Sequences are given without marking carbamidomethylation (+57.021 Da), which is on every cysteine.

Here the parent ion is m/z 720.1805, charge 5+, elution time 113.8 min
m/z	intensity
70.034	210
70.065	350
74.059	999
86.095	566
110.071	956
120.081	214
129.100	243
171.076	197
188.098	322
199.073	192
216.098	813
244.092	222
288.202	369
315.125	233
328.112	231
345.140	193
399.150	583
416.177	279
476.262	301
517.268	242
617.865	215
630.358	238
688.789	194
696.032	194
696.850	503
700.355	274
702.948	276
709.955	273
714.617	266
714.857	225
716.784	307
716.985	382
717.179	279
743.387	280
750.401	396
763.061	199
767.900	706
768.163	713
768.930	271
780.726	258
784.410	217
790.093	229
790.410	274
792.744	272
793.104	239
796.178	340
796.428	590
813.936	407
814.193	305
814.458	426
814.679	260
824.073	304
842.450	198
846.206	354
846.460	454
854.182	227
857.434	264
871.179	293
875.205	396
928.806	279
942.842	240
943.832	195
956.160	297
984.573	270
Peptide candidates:
1) TNEAIATAHELAMSAGHAQFTPLHLAVALINDLR [tentative, 60%]
Precursor neutral mass: 3595.866 Da
Fragment matches:
288.202: y2
517.268: y4
630.358: y5
984.573: y9
617.865: y11^2
216.098: b2
345.140: b3
416.177: b4
199.073: b2-NH3
328.112: b3-NH3
399.150: b4-NH3
74.059: a1
70.065: immonium P
86.095: immonium L/I
110.071: immonium H
120.081: immonium F

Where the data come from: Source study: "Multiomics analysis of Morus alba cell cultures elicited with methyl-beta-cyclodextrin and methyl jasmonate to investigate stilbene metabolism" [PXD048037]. The sample under study is from Morus alba. The sample: material: suspension culture cells; extract: total protein, phenol extraction, tryptic digest; time: 24 h. enzyme=trypsin. Precursors were fragmented using CID; instrument: 6550 iFunnel Q-TOF LC/MS.